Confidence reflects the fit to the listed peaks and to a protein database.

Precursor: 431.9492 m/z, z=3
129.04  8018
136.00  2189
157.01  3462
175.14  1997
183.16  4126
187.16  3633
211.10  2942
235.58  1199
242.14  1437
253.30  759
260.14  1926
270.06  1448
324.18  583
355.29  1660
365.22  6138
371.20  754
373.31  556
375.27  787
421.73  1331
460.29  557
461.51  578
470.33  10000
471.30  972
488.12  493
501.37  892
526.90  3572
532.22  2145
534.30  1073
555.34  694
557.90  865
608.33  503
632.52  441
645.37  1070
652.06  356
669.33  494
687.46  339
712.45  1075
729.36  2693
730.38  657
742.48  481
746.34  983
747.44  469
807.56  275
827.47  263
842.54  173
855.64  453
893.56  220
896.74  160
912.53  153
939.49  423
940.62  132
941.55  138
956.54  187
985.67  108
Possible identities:
1. IKIPIPTSLRR, 99%
Formula: C59H108N18O14
Theoretical neutral mass: 1292.8292 Da
Error: -2.7 ppm
Backbone bonds with an ion: 6 of 10
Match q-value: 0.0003
Taxon: Mus musculus
Residues whose order the peaks leave open: I1-K2, T7-R10
Labelled peaks: y8^2 470.33, y6^2 365.22, y9^2 526.90, y1-H2O 157.01, y6 729.36, y1 175.14, b3 355.29, b2 242.14, y7^2 421.73, y6-NH3 712.45, y6+i 730.38, b7-H2O^2 373.31, y5 632.52, y8 939.49, y7 842.54, y8+i 940.62

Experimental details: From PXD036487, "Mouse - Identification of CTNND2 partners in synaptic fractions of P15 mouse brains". Biological source: Mus musculus. Brain subcellular fractionation gave CHAPS-solubilised synaptic membranes; co-IP used anti-CTNND2 or IgG cross-linked to protein G magnetic beads; on-bead trypsin/LysC digestion; C18 StageTip desalting; LC-MS/MS on an Orbitrap Fusion. Sample details: strain: Swiss; material: brain synaptic membrane fraction; time: postnatal day 15. The enzyme used for digestion was trypsin. Mass spectrometer: Orbitrap Fusion. Fragmentation method: HCD. MS2 resolution: low (0.5 m/z tolerance).